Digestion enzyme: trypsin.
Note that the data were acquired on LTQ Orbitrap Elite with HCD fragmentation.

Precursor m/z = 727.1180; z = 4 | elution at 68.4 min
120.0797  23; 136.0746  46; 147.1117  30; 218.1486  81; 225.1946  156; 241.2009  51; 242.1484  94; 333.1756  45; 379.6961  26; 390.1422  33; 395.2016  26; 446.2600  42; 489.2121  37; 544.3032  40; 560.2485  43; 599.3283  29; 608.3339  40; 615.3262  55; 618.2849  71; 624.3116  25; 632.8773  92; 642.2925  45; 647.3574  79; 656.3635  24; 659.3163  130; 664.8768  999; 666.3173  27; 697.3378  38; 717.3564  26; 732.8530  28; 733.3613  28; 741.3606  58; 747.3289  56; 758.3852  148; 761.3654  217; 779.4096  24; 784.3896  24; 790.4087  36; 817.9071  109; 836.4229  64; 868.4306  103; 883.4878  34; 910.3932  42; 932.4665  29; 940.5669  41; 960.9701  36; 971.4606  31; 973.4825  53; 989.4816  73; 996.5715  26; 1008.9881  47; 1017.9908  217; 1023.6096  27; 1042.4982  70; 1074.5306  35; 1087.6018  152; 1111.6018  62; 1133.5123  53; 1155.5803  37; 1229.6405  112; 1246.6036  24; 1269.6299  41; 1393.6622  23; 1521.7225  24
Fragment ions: 395.2016 y3; 666.3173 y6; 779.4096 y7; 836.4229 y8; 973.4825 y9; 1133.5123 y10; 1246.6036 y11; 1393.6622 y12; 697.3378 y12^2; 732.8530 y13^2; 1521.7225 y14; 761.3654 y14^2; 817.9071 y15^2; 868.4306 y16^2; 932.4665 y17^2; 960.9701 y18^2; 989.4816 y19^2; 1017.9908 y20^2; 1074.5306 y21^2; 390.1422 b3; 489.2121 b4; 560.2485 b5; 659.3163 b6; 758.3852 b7; 1008.9881 y20-H2O^2; 642.2925 b6-NH3; 741.3606 b7-NH3; 242.1484 internal LGA; 120.0797 immonium F; 136.0746 immonium Y; 733.3613 y13^2+i
Assignment: M[+15.9949]NQVAVVIGGGQTLGAFLC[+57.0215]HGLAAEGYR, 0.99
Elemental formula: C126H201N37O38S2; Precursor error: +1.9 ppm; Matched intensity: 42%; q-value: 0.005; Neutral mass: 2904.443 Da; Residues the ladder does not order: M1-Q3, A23-E25, G26-R28